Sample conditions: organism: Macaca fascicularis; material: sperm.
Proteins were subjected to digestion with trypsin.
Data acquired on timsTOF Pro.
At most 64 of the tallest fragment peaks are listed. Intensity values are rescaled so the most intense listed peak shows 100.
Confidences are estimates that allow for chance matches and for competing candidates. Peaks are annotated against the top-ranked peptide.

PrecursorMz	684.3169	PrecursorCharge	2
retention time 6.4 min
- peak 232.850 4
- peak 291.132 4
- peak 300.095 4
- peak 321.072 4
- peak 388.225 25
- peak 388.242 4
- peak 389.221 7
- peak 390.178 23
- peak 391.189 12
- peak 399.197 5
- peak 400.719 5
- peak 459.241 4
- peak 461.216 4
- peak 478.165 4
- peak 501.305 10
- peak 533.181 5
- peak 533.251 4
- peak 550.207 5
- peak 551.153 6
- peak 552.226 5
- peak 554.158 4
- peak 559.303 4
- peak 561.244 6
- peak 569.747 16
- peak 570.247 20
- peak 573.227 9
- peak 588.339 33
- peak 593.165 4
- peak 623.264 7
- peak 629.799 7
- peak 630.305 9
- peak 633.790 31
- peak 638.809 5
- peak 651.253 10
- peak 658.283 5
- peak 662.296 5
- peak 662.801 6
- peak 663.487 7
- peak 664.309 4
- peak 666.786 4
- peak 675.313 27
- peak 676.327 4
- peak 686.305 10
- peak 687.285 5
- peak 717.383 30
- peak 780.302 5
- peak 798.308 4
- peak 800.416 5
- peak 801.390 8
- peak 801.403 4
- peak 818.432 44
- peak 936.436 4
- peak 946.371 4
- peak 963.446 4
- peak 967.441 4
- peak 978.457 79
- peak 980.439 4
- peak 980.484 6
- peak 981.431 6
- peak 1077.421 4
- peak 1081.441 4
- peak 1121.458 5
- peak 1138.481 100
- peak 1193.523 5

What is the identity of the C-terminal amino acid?
Arginine (R)

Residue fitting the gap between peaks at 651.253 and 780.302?
They sit 129.049 apart, and that matches glutamate (E) (residue mass 129.043).

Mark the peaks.
y3+ +VNR 388.23 | y4+ +L 501.31 | y5+ +S 588.34 | y6+ +E 717.38 | y7+ +T 818.43 | y8+ +C(+57.02) 978.46 | y9+ +C(+57.02) 1138.48 | y9++ 569.75 | y10++ +K 633.79 | b3+ +TKC(+57.02) 390.18 | b4+ +C(+57.02) 550.21 | b5+ +T 651.25 | b6+ +E 780.30 | b10+ 1193.52 | y7-H2O+ 800.42 | y7-NH3+ 801.40 | y7-H2O++ 400.72 | y9-NH3+ 1121.46 | y9-NH3++ 561.24 | b4-NH3+ 533.18 | p-H2O++ 675.31 | internal C(+57.02)C(+57.02)TE 551.15 | y9++ isotope 570.25

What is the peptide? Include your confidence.
TKC(+57.02)C(+57.02)TESLVNR, high

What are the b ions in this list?
b3, b4, b5, b6 and b10.